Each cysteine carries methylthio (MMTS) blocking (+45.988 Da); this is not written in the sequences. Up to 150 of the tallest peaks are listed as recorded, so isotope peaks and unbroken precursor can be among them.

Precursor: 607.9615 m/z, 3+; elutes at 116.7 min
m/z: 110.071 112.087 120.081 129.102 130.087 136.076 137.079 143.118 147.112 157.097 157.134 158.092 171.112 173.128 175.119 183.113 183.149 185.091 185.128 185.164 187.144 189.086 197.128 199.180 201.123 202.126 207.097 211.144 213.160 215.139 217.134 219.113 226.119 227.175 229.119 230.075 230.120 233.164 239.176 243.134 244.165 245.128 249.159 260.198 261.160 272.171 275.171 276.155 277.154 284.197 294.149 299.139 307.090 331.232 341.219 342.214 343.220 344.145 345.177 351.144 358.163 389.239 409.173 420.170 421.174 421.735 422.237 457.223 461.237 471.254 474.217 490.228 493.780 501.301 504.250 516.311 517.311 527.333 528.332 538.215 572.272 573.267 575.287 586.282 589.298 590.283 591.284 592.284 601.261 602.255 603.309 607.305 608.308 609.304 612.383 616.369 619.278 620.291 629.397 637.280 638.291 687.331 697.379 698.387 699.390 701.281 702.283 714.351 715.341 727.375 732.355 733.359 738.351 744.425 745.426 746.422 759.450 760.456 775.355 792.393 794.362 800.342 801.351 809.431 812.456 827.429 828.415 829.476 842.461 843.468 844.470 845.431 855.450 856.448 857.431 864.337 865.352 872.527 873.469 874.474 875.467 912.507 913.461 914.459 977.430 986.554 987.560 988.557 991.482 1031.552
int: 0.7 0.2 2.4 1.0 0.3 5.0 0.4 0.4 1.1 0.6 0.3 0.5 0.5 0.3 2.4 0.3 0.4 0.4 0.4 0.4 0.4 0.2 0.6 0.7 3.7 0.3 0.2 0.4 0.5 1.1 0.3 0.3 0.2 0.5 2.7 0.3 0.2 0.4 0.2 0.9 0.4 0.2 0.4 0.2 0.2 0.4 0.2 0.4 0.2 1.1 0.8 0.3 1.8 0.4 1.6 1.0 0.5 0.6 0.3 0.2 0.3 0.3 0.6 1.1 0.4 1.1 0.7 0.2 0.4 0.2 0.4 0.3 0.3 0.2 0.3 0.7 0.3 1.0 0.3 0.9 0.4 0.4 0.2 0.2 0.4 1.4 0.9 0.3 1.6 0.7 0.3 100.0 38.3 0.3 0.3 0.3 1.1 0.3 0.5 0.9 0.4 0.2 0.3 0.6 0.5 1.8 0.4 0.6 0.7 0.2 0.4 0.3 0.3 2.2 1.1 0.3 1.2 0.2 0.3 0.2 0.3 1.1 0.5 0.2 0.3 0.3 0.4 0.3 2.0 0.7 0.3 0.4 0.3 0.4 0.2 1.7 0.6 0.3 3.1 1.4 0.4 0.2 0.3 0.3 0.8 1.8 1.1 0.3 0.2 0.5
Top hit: ELDNFLLLYYEDM(ox)K
Probability: 99%
Next best: none close
Modifications: oxidation on M13; Calculated monoisotopic mass: 1820.8543 Da; Share of listed intensity explained: 13%; Bonds covered: 11 of 13; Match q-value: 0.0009; Source protein: Sulfotransferase 2A6 (Sult2a6, P22789); Species: Rattus norvegicus; Residues the ladder does not order: E1-L2, N4-F5
Assignments: Imm-F (120.08), y1-H2O+ (129.10), y1-NH3+ (130.09), Imm-Y (136.08), Imm-Y isotope (137.08), y1+ (147.11), a2+ (215.14), b2+ (243.13), y2+ (294.15), y3-CH4SO+ (345.18), y5++ (351.14), b3+ (358.16), y3+ (409.17), y4-CH4SO+ (474.22), LDNF internal (490.23), y4+ (538.22), b5-H2O+ (601.26), b5-NH3+ (602.26), b5+ (619.28), y5-CH4SO+ (637.28), y5+ (701.28), y5+ isotope (702.28), b6-H2O+ (714.35), b6-NH3+ (715.34), b6+ (732.36), b6+ isotope (733.36), y6-CH4SO+ (800.34), y6-CH4SO+ isotope (801.35), b7-H2O+ (827.43), b7-NH3+ (828.42), b7+ (845.43), y6+ (864.34), y7+ (977.43)

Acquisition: Species: Rattus norvegicus. Digestion of the proteins employed trypsin. Recorded with HCD fragmentation (instrument: Orbitrap Exploris 480).